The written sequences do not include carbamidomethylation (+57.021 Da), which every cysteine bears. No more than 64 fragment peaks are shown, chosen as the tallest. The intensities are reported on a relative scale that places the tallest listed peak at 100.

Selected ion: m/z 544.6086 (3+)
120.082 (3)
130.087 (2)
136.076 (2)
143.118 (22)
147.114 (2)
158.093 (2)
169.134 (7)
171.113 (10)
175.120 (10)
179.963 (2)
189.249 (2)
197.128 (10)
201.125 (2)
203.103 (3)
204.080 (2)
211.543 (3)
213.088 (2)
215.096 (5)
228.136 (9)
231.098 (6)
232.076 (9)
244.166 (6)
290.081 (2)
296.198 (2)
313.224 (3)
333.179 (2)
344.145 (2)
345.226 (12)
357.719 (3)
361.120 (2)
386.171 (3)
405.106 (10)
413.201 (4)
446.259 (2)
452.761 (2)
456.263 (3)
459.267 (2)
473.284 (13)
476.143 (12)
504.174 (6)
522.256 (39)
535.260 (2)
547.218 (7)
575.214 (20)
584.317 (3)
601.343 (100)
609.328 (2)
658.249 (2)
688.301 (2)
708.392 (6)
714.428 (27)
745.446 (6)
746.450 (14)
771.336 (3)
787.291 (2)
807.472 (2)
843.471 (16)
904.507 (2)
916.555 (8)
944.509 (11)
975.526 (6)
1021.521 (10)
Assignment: ACEDVITEIGAQGLR (prob. 0.99)
Formula: C67H114N20O25S; Calculated mass: 1630.7985 Da; Precursor error: +3.4 ppm; Backbone bonds with an ion: 11 of 14; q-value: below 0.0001; Precursor neutral mass: 1630.804 Da; Order not fixed by the main ion series: A1-C2, G10-A11, G13-L14
Matched peaks: 601.343 [y6], 714.428 [y7], 143.118 [internal IG-CO], 575.214 [b5], 843.471 [y8], 473.284 [y4], 476.143 [b4], 345.226 [y3], 944.509 [y9], 405.106 [internal CED], 175.120 [y1], 171.113 [internal IG], 232.076 [b2], 547.218 [a5], 231.098 [internal TE], 504.174 [internal CEDV], 203.103 [internal TE-CO], 771.336 [b7-H2O], 584.317 [y6-NH3], 456.263 [y4-NH3], 357.719 [y7++], 290.081 [internal CE], 688.301 [b6], 361.120 [b3], 204.080 [a2], 344.145 [internal EDV], 158.093 [y1-NH3], 213.088 [internal TE-H2O]

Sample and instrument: The sample derives from Brucella abortus. Experimental condition: strain: 104-M; material: cells. Protein cleavage by trypsin. MS instrument: Q Exactive.